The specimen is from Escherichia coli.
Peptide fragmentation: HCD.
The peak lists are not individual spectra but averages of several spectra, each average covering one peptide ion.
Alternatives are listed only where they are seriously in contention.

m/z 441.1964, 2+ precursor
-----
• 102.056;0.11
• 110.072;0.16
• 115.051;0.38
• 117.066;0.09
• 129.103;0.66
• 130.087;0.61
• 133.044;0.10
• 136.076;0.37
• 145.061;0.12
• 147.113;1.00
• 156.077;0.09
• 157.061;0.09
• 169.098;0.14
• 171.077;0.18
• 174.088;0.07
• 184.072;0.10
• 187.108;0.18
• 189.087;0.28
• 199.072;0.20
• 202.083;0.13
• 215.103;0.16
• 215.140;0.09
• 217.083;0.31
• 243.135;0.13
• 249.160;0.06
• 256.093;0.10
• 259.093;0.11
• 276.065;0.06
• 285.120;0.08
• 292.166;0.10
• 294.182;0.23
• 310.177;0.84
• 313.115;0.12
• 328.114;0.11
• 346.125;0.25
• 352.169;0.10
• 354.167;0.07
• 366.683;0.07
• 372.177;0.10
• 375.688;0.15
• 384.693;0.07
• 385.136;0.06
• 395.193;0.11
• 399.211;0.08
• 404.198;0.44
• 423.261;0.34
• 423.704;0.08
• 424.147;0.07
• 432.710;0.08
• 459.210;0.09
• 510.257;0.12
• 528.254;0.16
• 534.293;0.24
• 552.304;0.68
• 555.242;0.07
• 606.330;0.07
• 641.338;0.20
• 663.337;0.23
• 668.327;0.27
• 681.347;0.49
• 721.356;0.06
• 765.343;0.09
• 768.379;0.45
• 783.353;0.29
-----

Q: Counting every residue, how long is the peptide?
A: Peptide length = 7 residues.

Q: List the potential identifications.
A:
1) C(cam)DMNTLK (prob. 99%)

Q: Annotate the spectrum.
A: 147.113 y1 +K | 606.330 y5 | 721.356 y6 +D | 276.065 b2 +C(cam)D | 129.103 y1-18 | 130.087 y1-17 | 352.169 y6-18^2+ | 133.044 a1

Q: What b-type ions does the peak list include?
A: b2.

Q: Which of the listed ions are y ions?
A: y1, y5 and y6.

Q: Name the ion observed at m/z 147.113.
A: m/z 147.113, ion y1, the last residue (K), charge 1+.